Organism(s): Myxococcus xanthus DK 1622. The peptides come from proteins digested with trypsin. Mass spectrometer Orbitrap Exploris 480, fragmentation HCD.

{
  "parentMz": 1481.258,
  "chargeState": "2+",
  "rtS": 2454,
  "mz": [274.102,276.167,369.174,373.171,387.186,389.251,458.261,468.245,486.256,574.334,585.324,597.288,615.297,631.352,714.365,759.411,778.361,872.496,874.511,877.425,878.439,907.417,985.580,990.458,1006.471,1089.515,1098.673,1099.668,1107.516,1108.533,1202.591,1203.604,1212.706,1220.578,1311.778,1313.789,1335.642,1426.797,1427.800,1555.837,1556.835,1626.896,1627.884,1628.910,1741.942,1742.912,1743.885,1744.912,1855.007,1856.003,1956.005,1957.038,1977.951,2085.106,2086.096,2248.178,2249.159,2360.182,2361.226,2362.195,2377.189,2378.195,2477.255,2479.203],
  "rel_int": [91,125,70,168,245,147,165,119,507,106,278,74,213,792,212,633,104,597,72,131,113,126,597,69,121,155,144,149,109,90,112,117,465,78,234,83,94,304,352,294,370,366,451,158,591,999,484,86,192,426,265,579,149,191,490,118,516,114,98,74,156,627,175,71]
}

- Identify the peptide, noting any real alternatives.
  VSDALVEYETLDAEDVNILLQGGQLTR (99%)

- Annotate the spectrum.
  [(274.102, "internal SDA"), (276.167, "y2+"), (373.171, "b4+"), (387.186, "internal SDAL"), (389.251, "y3+"), (458.261, "a5+"), (468.245, "b5-H2O+"), (486.256, "b5+"), (574.334, "y5+"), (585.324, "b6+"), (631.352, "y6+"), (714.365, "b7+"), (759.411, "y7+"), (872.496, "y8+"), (877.425, "b8+"), (985.580, "y9+"), (1006.471, "b9+"), (1089.515, "b10-H2O+"), (1098.673, "y10+"), (1099.668, "y10+ isotope"), (1107.516, "b10+"), (1202.591, "b11-H2O+"), (1203.604, "b11-H2O+ isotope"), (1212.706, "y11+"), (1311.778, "y12+"), (1335.642, "b12+"), (1426.797, "y13+"), (1427.800, "y13+ isotope"), (1555.837, "y14+"), (1556.835, "y14+ isotope"), (1626.896, "y15+"), (1741.942, "y16+"), (1855.007, "y17+"), (1956.005, "y18+"), (2085.106, "y19+"), (2248.178, "y20+"), (2360.182, "y21-NH3+"), (2377.189, "y21+")]

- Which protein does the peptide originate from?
  ATP-dependent zinc metalloprotease FtsH (ftsH, Q1D491), residues 575 to 601.

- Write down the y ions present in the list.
  y2, y3, y5, y6, y7, y8, y9, y10, y11, y12, y13, y14, y15, y16, y17, y18, y19, y20 and y21.

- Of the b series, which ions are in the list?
  b4, b5, b6, b7, b8, b9, b10 and b12.

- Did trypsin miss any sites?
  Missed sites: 0.